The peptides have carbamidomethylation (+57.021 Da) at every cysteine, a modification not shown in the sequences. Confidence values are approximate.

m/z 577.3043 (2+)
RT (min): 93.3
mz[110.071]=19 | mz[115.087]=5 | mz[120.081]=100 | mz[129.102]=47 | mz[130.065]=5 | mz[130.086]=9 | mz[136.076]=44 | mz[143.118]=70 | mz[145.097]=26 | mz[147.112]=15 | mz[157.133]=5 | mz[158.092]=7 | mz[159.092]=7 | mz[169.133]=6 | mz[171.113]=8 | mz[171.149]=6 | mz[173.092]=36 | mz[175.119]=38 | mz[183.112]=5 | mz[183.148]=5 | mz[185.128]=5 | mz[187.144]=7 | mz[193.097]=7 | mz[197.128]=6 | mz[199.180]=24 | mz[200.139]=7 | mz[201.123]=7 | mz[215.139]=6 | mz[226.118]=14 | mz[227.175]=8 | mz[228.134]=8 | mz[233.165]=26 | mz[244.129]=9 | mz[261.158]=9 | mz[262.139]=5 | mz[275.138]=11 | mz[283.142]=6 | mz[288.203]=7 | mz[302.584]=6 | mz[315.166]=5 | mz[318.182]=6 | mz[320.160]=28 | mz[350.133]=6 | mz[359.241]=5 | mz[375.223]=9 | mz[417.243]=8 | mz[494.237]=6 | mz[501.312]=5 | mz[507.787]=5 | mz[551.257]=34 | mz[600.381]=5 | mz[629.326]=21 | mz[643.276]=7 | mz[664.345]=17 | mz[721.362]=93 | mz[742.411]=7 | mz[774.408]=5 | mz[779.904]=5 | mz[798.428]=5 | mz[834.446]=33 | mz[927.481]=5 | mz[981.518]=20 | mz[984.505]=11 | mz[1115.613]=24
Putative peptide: TAFIGIGFGDR
Estimated confidence: firm, 99%
PTMs: none
Formula: C53H80N14O15
Monoisotopic mass: 1152.5928 Da
Precursor mass error: +1.1 ppm
Matched intensity: 56%
Stretches of unproven order: T1-A2, F8-D10
Assigned peaks: 120.08 F immonium, 143.12 int(IG-CO), 145.10 a2, 158.09 y1-NH3, 171.11 int(IG), 173.09 b2, 175.12 y1, 228.13 int(GIG), 233.17 int(FI-CO), 261.16 int(FI), 318.18 int(FIG), 320.16 b3, 494.24 y4, 551.26 y5, 664.35 y6, 721.36 y7, 834.45 y8, 981.52 y9
Likely interfering peptide: ILAADKPYILPDELR (3+), giving 227.18 b2, 288.20 y2, 417.24 y3, 629.33 y5, 742.41 y6, 1115.61 y9

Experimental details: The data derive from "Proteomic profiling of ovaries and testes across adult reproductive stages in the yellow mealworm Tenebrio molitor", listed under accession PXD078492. Taxon: Tenebrio molitor. Conditions of this sample: material: ovary; time: 1 days post-eclosion. The proteins had been digested by trypsin. Data were collected with HCD fragmentation on Q Exactive HF.